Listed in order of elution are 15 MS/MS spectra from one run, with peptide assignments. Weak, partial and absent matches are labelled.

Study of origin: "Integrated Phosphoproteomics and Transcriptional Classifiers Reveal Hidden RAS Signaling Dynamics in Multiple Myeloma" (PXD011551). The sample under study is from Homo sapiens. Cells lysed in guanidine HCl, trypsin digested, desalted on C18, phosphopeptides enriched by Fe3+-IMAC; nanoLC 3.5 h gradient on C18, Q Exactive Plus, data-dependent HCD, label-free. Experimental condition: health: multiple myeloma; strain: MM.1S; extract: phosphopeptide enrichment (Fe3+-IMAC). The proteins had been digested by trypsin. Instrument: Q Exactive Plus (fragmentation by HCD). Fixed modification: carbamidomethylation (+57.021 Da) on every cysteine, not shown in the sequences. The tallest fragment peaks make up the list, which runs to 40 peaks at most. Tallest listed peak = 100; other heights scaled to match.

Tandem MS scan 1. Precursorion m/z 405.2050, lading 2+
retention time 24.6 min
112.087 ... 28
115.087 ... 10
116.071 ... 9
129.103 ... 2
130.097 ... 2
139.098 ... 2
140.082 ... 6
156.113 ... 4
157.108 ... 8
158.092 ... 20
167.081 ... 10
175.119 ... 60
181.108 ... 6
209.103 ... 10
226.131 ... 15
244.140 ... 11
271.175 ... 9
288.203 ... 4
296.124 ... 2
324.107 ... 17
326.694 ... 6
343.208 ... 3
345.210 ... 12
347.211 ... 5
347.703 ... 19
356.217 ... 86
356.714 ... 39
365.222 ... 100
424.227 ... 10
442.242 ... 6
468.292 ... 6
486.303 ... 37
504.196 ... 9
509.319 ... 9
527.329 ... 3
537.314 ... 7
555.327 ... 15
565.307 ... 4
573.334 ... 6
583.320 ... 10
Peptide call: unidentified

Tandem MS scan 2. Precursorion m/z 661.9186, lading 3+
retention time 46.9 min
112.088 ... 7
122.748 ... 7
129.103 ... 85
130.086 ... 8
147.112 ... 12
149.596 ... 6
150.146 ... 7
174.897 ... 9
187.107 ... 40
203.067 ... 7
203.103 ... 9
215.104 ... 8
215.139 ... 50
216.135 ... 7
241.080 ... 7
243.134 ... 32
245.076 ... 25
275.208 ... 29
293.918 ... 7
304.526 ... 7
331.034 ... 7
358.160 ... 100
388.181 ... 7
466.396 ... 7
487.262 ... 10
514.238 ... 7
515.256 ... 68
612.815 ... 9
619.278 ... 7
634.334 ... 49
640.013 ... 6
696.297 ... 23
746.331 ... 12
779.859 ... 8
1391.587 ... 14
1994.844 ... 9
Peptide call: not identified

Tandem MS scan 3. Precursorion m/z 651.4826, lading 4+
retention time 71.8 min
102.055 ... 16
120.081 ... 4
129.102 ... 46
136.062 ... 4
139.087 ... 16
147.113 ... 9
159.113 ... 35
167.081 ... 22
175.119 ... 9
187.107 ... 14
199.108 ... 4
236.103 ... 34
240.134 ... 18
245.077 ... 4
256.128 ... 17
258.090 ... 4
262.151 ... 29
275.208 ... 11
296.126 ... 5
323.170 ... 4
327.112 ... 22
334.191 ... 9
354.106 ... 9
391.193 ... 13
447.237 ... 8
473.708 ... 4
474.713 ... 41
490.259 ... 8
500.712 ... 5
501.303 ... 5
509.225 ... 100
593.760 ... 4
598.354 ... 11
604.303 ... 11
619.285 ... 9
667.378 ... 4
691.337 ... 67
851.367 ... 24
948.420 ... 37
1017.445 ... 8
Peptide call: unassigned

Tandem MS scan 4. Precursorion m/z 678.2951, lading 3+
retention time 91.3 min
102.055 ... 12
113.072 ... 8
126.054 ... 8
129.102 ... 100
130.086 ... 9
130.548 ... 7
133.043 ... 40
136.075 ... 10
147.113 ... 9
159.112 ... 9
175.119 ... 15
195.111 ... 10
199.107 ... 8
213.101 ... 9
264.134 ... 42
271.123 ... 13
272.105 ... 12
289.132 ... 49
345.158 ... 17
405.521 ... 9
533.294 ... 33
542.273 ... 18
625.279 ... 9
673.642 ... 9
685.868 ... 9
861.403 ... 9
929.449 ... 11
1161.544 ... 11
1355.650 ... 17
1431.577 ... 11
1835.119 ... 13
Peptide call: no confident match

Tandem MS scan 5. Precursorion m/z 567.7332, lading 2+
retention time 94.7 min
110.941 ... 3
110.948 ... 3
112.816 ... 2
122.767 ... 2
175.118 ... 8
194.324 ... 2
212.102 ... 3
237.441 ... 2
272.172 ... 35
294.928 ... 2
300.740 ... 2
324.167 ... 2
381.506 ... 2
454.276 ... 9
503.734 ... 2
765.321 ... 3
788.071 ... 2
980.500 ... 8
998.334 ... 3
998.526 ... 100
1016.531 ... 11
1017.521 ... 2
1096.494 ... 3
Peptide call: unassigned

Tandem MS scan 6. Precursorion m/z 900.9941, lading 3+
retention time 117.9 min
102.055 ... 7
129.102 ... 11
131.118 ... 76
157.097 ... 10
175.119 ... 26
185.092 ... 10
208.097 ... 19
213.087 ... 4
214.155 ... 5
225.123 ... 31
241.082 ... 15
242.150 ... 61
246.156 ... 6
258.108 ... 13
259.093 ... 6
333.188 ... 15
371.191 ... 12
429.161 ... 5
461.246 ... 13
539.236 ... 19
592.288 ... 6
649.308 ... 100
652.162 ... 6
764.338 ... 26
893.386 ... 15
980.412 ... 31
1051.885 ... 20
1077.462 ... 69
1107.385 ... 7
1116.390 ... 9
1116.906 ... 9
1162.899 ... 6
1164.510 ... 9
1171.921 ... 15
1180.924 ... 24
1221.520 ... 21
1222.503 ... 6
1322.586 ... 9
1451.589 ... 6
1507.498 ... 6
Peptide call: none found

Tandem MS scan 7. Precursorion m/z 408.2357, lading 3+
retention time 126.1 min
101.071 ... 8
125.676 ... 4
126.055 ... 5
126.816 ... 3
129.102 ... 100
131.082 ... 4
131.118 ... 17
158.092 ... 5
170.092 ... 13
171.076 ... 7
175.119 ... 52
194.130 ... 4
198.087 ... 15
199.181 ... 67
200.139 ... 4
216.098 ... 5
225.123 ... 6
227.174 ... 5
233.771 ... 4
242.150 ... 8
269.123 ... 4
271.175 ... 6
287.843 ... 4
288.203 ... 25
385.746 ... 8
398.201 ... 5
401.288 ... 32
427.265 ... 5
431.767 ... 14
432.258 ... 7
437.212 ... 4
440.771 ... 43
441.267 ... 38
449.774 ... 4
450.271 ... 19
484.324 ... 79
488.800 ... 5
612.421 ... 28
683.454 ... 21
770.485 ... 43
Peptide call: no confident match

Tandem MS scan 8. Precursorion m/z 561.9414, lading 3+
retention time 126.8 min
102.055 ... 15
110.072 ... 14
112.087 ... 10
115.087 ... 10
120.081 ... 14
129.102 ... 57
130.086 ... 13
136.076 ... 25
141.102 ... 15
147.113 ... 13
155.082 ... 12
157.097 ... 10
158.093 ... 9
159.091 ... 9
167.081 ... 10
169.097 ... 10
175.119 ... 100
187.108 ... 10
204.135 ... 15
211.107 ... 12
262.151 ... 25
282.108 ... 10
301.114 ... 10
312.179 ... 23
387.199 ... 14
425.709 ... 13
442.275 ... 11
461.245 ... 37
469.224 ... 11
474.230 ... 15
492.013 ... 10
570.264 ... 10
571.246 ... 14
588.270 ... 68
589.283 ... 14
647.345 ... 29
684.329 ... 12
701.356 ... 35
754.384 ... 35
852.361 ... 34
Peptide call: unidentified

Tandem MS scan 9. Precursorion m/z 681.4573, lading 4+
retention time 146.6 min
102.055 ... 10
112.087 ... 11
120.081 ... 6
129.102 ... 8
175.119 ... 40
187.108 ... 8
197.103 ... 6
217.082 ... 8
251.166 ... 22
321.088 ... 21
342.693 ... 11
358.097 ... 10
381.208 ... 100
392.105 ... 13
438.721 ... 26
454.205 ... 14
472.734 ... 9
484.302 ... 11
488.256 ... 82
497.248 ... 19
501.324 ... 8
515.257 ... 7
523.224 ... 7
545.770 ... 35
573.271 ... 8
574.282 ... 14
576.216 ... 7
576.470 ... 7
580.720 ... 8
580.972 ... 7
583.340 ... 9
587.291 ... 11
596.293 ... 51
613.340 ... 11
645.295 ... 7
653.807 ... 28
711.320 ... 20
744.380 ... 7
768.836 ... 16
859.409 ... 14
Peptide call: not identified

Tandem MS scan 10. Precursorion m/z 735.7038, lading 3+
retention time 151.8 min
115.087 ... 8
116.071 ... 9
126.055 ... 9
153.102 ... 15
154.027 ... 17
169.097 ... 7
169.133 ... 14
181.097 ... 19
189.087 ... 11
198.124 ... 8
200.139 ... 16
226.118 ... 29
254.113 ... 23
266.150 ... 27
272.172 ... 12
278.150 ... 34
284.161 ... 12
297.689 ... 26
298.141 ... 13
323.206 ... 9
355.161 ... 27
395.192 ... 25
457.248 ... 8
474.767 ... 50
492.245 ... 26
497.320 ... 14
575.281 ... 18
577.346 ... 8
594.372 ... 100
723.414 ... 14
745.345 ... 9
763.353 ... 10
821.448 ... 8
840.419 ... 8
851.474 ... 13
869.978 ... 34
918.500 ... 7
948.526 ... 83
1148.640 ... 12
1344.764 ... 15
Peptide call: unassigned

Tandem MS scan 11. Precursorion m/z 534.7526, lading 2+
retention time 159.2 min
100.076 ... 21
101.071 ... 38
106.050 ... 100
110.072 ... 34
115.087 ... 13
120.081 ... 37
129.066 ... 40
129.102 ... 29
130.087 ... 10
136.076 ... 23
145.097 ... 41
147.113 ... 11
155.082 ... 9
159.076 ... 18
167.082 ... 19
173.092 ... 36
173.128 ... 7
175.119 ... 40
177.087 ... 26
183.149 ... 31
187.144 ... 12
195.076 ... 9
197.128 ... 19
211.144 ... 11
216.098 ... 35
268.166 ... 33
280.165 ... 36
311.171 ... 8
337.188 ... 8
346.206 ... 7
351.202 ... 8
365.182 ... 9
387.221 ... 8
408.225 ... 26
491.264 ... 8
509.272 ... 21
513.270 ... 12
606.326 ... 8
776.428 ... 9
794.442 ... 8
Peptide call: unassigned

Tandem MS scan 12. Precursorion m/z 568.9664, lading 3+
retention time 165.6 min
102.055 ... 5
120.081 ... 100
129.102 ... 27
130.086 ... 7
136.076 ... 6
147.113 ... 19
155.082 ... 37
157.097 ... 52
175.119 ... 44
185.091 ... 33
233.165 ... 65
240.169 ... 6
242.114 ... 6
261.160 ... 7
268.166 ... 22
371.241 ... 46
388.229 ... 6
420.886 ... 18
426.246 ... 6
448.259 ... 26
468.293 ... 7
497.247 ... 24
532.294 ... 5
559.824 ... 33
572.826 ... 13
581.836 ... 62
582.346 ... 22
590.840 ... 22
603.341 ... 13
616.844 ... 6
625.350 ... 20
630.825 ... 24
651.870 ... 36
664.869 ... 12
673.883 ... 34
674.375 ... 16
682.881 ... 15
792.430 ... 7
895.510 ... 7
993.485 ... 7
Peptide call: LFPSPGLPTRTS(+79.97)PVR
Confidence: 70%
Close rivals: LFPSPGLPTRT(+79.97)SPVR (confidence 10%); LFPSPGLPT(+79.97)RTSPVR (confidence 10%)
Protein's organism: Homo sapiens
Peaks accounted for (best match): immonium F 120.081; a2 233.165; y11-H3PO4++ 581.836; int. PS-CO 157.097; y3 371.241; y1 175.119; int. PG 155.082; y13-H3PO4++ 673.883; int. PS 185.091; y8-H3PO4++ 448.259; y11++ 630.825; y8++ 497.247; int. PGL 268.166; y12-H3PO4++ 625.350; y8-H3PO4 895.510; y8 993.485; b2 261.160; int. LPTR 468.293; int. SPG 242.114

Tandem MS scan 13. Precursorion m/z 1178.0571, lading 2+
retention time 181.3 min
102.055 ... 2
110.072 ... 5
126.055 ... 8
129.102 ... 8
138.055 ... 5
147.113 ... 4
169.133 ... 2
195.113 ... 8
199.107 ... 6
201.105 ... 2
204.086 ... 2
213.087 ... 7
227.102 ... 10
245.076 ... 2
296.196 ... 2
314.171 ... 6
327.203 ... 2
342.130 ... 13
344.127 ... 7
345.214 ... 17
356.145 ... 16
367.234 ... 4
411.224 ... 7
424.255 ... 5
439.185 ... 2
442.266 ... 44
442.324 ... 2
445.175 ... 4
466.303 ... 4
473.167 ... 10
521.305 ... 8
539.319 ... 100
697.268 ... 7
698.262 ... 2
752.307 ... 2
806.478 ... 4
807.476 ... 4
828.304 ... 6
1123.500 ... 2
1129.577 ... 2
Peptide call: no confident match

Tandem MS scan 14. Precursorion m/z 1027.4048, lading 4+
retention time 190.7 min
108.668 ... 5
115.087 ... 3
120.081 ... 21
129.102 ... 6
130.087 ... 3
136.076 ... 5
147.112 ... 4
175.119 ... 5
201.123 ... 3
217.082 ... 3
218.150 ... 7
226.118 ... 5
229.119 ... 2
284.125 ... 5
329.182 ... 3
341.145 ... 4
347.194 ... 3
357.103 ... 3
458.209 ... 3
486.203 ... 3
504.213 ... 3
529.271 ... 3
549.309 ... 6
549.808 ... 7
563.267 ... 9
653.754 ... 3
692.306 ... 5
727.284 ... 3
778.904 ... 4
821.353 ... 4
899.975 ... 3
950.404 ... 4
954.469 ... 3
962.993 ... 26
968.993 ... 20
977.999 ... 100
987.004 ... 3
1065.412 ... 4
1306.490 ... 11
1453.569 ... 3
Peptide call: no confident match

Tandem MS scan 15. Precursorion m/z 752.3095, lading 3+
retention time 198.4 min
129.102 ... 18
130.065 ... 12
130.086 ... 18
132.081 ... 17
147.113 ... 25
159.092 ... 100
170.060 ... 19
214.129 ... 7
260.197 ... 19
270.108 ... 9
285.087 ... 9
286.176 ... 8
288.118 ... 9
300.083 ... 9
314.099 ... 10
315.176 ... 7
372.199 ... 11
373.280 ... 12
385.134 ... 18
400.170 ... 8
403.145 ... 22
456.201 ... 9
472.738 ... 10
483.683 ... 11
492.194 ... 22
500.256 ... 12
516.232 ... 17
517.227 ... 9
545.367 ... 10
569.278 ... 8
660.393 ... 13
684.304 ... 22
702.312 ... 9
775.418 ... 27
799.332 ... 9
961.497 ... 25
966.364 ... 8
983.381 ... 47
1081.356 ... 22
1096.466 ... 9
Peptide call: none found